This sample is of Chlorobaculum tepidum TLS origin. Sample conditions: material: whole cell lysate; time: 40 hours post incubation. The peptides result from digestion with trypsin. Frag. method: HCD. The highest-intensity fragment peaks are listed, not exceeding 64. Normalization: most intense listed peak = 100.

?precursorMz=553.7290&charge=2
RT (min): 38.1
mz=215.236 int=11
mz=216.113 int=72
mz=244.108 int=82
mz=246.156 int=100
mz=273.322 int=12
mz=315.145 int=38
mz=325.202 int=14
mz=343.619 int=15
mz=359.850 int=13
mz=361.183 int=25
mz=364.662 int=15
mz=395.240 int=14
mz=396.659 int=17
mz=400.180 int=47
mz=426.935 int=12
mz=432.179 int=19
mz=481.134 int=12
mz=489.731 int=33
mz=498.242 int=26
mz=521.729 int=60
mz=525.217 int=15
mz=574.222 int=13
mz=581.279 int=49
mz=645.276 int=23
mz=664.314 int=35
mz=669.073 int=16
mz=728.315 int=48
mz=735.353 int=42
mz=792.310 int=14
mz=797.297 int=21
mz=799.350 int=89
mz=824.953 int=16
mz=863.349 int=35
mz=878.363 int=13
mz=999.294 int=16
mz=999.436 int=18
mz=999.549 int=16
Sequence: GWAM(+15.99)M(+15.99)HDAR
Match confidence: 99%
Modified residues: oxidation on M4 and oxidation on M5
Elemental formula: C45H67N15O14S2
Theoretical neutral mass: 1105.4433 Da
Error: +0.1 ppm
Explained intensity: 71%
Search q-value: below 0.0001
Protein match: Pentapeptide repeat family protein (CT2067, Q8KAT8)
Organism: Chlorobaculum tepidum
Observed mass: 1105.443 Da
Order not shown by the fragments: A8-R9
Identified fragments: 216.113 a2 | 244.108 b2 | 246.156 y2 | 315.145 b3 | 361.183 y3 | 364.662 y6-64^2+ | 396.659 y6^2+ | 400.180 y7-64^2+ | 432.179 y7^2+ | 498.242 y4 | 521.729 p-64^2+ | 525.217 y8^2+ | 581.279 y5-64 | 645.276 y5 | 728.315 y6-64 | 792.310 y6 | 797.297 b7-64 | 799.350 y7-64 | 863.349 y7